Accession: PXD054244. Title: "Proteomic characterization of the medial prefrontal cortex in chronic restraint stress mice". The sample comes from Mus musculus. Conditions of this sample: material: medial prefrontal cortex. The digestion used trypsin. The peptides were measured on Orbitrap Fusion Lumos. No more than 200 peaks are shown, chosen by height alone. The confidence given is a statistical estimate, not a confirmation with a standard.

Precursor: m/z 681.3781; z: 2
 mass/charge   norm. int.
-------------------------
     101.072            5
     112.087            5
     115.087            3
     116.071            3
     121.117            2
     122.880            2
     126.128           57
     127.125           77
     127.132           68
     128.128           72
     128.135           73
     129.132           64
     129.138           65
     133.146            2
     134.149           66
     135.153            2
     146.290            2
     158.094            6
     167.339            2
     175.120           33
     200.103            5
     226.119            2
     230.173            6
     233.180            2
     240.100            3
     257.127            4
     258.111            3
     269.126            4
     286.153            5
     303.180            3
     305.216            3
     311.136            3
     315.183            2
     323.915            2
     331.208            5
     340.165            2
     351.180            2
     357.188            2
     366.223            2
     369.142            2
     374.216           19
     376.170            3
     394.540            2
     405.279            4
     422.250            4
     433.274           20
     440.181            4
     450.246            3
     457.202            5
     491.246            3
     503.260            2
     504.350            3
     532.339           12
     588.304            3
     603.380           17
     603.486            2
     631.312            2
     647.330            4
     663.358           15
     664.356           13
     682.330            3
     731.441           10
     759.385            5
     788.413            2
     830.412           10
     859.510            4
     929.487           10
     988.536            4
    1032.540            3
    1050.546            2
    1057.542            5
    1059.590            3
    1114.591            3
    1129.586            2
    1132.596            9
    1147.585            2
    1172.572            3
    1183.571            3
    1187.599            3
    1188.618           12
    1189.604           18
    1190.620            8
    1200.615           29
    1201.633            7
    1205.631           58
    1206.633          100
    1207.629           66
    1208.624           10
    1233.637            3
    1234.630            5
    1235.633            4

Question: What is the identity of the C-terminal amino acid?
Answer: Arginine (R)

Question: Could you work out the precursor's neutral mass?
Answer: M = (m/z − 1.00728) × 2 = 1360.742 Da.

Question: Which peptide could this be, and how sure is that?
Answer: [TMTpro]-QVAQQEAQR, probability 0.99

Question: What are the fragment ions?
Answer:
ion	m/z
y1	175.120
y2	303.180
y3	374.216
y4	503.260
y5	631.312
y6	759.385
y7	830.412
y8	929.487
b1	433.274
b2	532.339
b3	603.380
b4	731.441
b5	859.510
b6	988.536
b7	1059.590
y1-NH3	158.094
y2-NH3	286.153
y3-NH3	357.188
a1	405.279
a2	504.350
immonium Q	101.072
immonium R-NH3	112.087
cleaved tag	305.216
reporter ion	126.128
reporter ion	127.125
reporter ion	127.132
reporter ion	128.128
reporter ion	128.135
reporter ion	129.132
reporter ion	129.138
reporter ion	133.146
reporter ion	134.149
reporter ion	135.153